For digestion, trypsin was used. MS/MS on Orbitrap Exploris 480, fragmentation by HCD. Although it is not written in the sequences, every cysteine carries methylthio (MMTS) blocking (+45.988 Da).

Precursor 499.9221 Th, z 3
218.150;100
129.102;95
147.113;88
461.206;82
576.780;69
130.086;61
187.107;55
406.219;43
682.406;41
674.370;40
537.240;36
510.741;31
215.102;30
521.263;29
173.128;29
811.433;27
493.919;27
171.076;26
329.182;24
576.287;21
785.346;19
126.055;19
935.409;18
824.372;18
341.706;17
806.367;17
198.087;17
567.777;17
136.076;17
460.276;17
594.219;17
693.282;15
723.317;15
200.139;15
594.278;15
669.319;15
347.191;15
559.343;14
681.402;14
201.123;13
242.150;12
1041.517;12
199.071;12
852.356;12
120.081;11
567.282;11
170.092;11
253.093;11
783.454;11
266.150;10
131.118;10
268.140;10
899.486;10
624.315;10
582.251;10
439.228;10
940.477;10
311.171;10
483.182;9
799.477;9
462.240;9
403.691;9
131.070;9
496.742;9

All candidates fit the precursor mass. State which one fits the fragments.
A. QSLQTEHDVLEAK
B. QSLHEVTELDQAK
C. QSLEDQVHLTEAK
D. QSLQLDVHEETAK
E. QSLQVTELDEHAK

Answer A: QSLQTEHDVLEAK.

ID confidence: near certain
Identified fragments: 218.150 y2 | 129.102 y1-H2O | 147.113 y1 | 461.206 b8-H2O++ | 576.780 y10-NH3++ | 130.086 y1-NH3 | 187.107 DV-CO internal | 406.219 y7++ | 674.370 y6 | 510.741 b9-H2O++ | 215.102 DV internal | 521.263 y9++ | 811.433 y7 | 493.919 precursor-H2O+++ | 329.182 b3 | 576.287 b10++ | 198.087 b2-H2O | 567.777 b10-NH3++ | 460.276 y4 | 200.139 y2-H2O | 669.319 b6-H2O | 347.191 y3 | 559.343 y5 | 201.123 y2-NH3 | 242.150 LQ internal | 1041.517 y9 | 199.071 b2-NH3 | 567.282 b10-H2O++ | 253.093 HD internal | 439.228 b4-H2O | 940.477 y8 | 311.171 b3-H2O | 483.182 TEHD internal | 403.691 b7-H2O++